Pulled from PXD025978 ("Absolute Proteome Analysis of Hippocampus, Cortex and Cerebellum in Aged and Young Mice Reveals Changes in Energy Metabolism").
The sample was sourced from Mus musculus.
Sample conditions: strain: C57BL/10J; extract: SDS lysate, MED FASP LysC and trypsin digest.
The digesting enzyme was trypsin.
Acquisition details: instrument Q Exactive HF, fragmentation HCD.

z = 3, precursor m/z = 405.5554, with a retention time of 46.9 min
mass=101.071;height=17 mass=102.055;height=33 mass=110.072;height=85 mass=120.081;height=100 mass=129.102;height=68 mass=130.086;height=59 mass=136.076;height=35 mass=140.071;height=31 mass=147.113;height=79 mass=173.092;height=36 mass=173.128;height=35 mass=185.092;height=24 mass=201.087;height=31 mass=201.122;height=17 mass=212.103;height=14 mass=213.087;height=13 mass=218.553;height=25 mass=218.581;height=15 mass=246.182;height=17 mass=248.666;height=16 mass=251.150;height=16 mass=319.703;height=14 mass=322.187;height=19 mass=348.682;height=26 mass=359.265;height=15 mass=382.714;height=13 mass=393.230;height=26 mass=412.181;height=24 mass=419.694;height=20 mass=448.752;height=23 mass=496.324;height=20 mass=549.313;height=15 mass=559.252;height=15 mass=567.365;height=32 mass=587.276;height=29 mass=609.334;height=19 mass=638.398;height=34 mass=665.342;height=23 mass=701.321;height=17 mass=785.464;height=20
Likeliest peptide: QTAEFAAHLVK - 99%
Molecular formula: C55H87N15O16 | Calculated monoisotopic mass: 1213.6455 Da | Matched intensity: 72% | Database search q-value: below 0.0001 | Protein's organism: Mus musculus | Measured neutral mass: 1213.644 Da | Order taken from the database: Q1-E4
Peak labels:
120.081	imm. F
110.072	imm. H
147.113	y1
129.102	y1-18
130.086	y1-17
173.092	int TA
638.398	y6
102.055	imm. E
567.365	y5
201.087	int AE
412.181	b4-18
448.752	y8-18^2
419.694	b8-18^2
496.324	y4
785.464	y7
322.187	int AHL
101.071	a1
246.182	y2
701.321	b7-18
248.666	y4^2
251.150	int HL
559.252	b5-18
359.265	y3
212.103	b2-18
319.703	y6^2
213.087	b2-17